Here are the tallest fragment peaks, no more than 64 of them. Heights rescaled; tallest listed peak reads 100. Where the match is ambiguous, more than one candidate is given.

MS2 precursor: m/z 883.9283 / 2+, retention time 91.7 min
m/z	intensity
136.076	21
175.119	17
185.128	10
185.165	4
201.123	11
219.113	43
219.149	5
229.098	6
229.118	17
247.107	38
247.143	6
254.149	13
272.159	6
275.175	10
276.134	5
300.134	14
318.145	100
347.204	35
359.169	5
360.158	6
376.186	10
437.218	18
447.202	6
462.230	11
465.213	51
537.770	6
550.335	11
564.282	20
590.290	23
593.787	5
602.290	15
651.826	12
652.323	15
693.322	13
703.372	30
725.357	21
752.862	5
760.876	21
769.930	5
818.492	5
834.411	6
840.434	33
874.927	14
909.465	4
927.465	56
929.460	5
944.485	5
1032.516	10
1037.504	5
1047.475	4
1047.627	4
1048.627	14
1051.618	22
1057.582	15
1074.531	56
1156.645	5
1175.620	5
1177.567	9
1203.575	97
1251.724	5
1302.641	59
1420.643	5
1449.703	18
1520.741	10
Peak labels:
175.119: y1 +R
347.204: y3 +AT
462.230: y4 +D
590.290: y5 +Q
703.372: y6 +L
840.434: y7 +H
927.465: y8 +S
1074.531: y9 +F
537.770: y9++
1203.575: y10 +E
602.290: y10++
1302.641: y11 +V
651.826: y11++
1449.703: y12 +F
725.357: y12++
1520.741: y13 +A
760.876: y13++
834.411: y14++ +F
247.107: b2 +[+42.0106]-GF
318.145: b3 +A
465.213: b4 +F
564.282: b5 +V
693.322: b6 +E
1177.567: b10
1420.643: b12 +QD
229.098: b2-H2O
300.134: b3-H2O
447.202: b4-H2O
219.113: a2
437.218: a4
874.927: parent-H2O++
201.123: int VE-CO
219.149: int FV-CO
229.118: int VE
247.143: int FV
376.186: int FVE
652.323: y11++ M+1
Assignment: [+42.0106]-GFAFVEFSHLQDATR (high, 99%)
Modified residues: acetylation on the N-terminus
Molecular formula: C81H115N21O24
Calculated mass: 1765.8424 Da
Matched intensity: 81%
Backbone bonds with an ion: 13 of 14
Source protein: RNA-binding protein 10 (RBM10, P98175)
Species: Homo sapiens
Precursor neutral mass: 1765.842 Da

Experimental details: Sample: Homo sapiens. Conditions of this sample: strain: A549; material: cells; treatment: TNF-alpha; extract: FLAG-TNF receptor complex pull-down, in-gel digestion; method: SILAC labelling; fraction: 2. Proteolysis was carried out with trypsin. Acquired with HCD fragmentation.